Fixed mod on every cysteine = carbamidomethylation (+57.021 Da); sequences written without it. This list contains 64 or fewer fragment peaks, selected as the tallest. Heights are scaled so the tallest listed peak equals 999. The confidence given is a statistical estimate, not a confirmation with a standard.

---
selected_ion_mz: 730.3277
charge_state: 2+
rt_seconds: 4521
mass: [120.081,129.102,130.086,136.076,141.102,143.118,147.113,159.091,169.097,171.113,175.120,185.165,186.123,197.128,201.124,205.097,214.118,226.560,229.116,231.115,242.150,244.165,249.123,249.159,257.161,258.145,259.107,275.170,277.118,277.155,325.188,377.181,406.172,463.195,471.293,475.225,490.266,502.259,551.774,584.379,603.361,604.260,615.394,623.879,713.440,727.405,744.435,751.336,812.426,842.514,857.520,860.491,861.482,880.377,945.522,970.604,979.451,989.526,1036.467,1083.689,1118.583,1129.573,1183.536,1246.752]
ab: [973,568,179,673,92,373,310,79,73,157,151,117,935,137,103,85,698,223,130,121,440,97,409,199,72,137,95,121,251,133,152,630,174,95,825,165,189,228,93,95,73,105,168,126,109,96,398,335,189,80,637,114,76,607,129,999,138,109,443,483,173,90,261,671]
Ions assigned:
- 175.120: y(1) +R
- 475.225: y(4) +GNE
- 751.336: y(6) +FE
- 880.377: y(7) +E
- 979.451: y(8) +V
- 1036.467: y(9) +G
- 1183.536: y(10) +F
- 277.118: b(2) +EF
- 259.107: b(2)-H2O
- 406.172: b(3)-H2O
- 463.195: b(4)-H2O
- 249.123: a(2)
- 120.081: F immonium
Proposed peptide: EFFGVEFEGNER
Assignment confidence: very high
Modifications: none
Elemental formula: C66H90N16O22
Calculated mass: 1458.6416 Da
Explained intensity: 24%
Cleavages seen: 7 of 11
From protein: NADH:ubiquinone oxidoreductase 27 kD subunit (Ferpe_2012, H9UEW6)
Protein positions: 117-128
Species: Fervidobacterium pennivorans
Precursor neutral mass: 1458.641 Da
Cleavage: one end was not made by the enzyme

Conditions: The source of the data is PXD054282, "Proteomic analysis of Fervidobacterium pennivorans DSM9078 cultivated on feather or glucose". The sample comes from Fervidobacterium pennivorans DSM 9078. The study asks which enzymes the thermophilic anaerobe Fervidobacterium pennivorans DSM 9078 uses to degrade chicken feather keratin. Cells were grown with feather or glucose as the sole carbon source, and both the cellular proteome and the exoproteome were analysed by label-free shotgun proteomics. Conditions of this sample: strain: DSM 9078; genome: CP003260. Protein cleavage by trypsin. Tandem mass spectra were obtained on Orbitrap Exploris 480.